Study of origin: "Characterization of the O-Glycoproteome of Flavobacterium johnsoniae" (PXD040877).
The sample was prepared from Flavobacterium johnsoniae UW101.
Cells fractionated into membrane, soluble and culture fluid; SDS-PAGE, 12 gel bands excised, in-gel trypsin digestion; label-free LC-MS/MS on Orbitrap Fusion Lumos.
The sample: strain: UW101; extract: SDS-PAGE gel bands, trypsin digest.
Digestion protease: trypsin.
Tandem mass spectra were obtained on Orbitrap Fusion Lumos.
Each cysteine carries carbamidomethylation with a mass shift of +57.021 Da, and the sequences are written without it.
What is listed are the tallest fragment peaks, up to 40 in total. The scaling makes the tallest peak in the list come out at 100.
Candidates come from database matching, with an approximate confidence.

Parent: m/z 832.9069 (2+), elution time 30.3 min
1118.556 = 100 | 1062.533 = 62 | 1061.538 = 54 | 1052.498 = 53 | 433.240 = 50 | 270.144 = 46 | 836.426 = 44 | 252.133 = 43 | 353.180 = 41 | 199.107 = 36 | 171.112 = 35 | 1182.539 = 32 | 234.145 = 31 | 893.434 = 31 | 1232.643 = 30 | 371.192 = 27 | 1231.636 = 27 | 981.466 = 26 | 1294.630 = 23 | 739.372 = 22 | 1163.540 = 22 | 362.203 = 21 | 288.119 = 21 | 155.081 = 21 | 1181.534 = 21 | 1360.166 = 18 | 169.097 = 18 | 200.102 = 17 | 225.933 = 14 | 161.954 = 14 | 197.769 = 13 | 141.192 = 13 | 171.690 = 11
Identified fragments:
169.097 → internal-PA
171.112 → a2
199.107 → b2
200.102 → internal-AQ
234.145 → y2
252.133 → b3-H2O
270.144 → b3
353.180 → b4-H2O
362.203 → y3
371.192 → b4
433.240 → y4
981.466 → y9
1052.498 → y10
1163.540 → y11-H2O
1181.534 → y11
1294.630 → y12
Best candidate: TPATLEAGNDYVAQSK
Conf.: 99%
Theoretical neutral mass: 1663.8053 Da
Error: -3.7 ppm
Share of listed intensity explained: 49%
Bond coverage: 9 of 15
Source protein: SusC-like TonB-dependent receptor (Fjoh_4814, A5FAF5)
Location: 522-537
Neutral mass: 1663.799 Da
Residues whose order the peaks leave open: T1-P2, G8-V12, S15-K16